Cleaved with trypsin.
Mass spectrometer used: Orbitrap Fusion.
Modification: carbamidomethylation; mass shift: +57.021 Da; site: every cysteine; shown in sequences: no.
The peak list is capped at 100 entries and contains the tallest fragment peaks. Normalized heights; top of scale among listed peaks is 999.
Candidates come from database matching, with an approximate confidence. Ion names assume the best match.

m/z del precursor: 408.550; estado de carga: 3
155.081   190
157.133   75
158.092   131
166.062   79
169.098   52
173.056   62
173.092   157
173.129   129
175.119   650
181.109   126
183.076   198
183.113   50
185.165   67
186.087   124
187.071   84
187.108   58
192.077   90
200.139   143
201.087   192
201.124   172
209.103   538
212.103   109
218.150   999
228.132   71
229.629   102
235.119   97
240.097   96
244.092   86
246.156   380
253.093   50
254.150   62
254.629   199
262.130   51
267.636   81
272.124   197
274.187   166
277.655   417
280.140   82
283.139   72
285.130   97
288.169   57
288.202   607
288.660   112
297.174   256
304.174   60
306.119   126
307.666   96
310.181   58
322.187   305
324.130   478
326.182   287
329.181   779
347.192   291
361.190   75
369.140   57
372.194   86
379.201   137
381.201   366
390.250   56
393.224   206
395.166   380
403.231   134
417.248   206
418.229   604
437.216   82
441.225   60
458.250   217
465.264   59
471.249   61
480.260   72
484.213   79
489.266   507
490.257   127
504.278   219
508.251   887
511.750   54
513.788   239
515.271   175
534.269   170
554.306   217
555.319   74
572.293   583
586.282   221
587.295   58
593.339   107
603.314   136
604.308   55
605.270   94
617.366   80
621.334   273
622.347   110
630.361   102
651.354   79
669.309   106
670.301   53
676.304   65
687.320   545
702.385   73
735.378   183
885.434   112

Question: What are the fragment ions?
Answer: 218.15 (y2) | 347.19 (y3) | 418.23 (y4) | 489.27 (y5) | 603.31 (y6) | 322.19 (b3) | 393.22 (b4) | 508.25 (b5) | 254.63 (b5^2) | 621.33 (b6) | 735.38 (b7) | 200.14 (y2-18) | 201.12 (y2-17) | 329.18 (y3-18) | 586.28 (y6-17) | 885.43 (y9-17) | 511.75 (y10-17^2) | 304.17 (b3-18) | 157.13 (a2) | 593.34 (a6) | 272.12 (AAE internal) | 280.14 (AHA internal) | 324.13 (HAD internal) | 395.17 (AHAD internal) | 437.22 (HADL internal)

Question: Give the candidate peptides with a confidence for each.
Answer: {"LAHADLNAAEAK": "confident"}

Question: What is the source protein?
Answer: Efflux transporter, RND family, MFP subunit (SPO1497, Q5LTB7, Ruegeria pomeroyi), residues 124 to 135.

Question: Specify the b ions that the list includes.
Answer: b3, b4, b5, b6 and b7.

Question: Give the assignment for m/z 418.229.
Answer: m/z: 418.229 | Ion: y4 | Description: the last 4 residues (AEAK), charge 1+

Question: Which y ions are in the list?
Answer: y2, y3, y4, y5 and y6.